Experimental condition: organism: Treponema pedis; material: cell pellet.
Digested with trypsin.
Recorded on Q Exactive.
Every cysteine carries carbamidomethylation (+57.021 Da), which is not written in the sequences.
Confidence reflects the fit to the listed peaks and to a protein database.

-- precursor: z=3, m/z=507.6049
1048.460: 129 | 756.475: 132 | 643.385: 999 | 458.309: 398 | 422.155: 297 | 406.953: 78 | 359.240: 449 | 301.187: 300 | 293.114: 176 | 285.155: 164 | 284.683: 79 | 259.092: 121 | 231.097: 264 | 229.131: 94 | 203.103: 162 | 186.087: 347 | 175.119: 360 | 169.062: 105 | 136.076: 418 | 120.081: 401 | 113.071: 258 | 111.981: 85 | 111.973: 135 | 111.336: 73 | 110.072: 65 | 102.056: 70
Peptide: TEYEELIGQVLAR, secure, 99%
Modifications: none | Chemical formula: C67H109N17O23 | Calculated monoisotopic mass: 1519.7882 Da | Precursor error: +3.1 ppm | Matched intensity: 72% | Bonds covered: 6 of 12 | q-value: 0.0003 | Source protein: DNA-directed RNA polymerase subunit beta (rpoB, S6A7Z5) | Residues whose order the peaks leave open: T1-E2, Y3-L6, G8-Q9, L11-A12
Interpreted peaks: imm E at 102.06 | imm Y at 136.08 | y1 at 175.12 | internal GQ at 186.09 | a2 at 203.10 | y2-NH3 at 229.13 | b2 at 231.10 | internal EE at 259.09 | internal GQV at 285.16 | internal EY at 293.11 | y3 at 359.24 | internal EYE at 422.16 | y4 at 458.31 | y6 at 643.39 | y7 at 756.48